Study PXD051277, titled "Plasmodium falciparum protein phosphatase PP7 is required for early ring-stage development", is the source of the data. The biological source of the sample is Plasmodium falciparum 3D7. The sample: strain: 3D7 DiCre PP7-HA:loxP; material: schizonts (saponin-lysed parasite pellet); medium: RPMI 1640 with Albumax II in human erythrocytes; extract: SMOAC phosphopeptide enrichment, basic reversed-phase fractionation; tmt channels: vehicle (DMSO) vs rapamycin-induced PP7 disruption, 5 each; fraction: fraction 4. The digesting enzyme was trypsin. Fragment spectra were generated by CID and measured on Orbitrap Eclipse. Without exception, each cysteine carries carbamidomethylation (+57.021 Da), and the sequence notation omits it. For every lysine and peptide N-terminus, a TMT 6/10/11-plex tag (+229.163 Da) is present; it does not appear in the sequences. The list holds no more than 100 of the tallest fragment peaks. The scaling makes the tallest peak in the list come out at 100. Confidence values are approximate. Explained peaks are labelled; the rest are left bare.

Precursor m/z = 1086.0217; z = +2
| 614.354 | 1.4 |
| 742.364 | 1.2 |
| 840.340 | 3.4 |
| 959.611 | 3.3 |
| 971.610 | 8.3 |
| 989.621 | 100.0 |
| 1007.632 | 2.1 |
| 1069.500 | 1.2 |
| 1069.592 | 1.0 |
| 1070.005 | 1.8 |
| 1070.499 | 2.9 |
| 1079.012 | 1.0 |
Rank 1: ETSATYNDNNNNNNK - 60%; or another sequence or form - 40%